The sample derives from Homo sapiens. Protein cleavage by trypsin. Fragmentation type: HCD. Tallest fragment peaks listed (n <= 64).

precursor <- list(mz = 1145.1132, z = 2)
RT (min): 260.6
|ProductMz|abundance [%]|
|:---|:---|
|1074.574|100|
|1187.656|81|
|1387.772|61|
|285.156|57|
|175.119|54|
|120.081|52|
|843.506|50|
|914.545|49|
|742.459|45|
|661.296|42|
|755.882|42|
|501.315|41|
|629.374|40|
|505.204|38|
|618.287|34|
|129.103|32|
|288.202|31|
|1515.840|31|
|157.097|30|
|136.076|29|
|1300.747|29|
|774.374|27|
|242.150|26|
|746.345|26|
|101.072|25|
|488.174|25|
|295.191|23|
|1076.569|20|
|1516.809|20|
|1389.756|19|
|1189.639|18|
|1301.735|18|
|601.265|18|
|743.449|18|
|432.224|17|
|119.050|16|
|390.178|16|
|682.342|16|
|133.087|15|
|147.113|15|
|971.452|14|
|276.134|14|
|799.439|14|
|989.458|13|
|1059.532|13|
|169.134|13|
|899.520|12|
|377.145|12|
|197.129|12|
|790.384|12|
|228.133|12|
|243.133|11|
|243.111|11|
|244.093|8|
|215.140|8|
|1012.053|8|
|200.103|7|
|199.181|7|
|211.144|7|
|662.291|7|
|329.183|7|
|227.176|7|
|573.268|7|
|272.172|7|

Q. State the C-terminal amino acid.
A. R = arginine.

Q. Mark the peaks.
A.
ion	m/z
y_1	175.119
y_2	288.202
y_4	501.315
y_5	629.374
y_6	742.459
y_7	843.506
y_8	914.545
y_9	1074.574
y_10	1187.656
y_11	1300.747
y_12	1387.772
y_13	1515.840
b_1	157.097
b_2	285.156
b_3	432.224
b_5	661.296
b_6	774.374
b_8-H2O	971.452
a_1	129.103
int(TL-H2O)	197.129
int(LL-CO)	199.181
int(TL)	215.140
int(LL)	227.176
int(LQ)	242.150
int(QN)	243.111
int(QF)	276.134
int(LQS)	329.183
int(FND)	377.145
int(QFN)	390.178
int(QFND)	505.204
Q immonium	101.072
F immonium	120.081

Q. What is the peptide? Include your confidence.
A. [+43.0058]-IQFNDLQSLLC[+57.0215]ATLQNVLR
Conf.: 99%
Runners-up: -

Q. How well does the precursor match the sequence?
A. The calculated m/z is 1145.1046, so the error is +7.5 ppm.

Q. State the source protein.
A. Importin subunit beta-1 (KPNB1, Q14974), residues 575 to 593.

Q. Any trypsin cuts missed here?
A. The peptide contains none.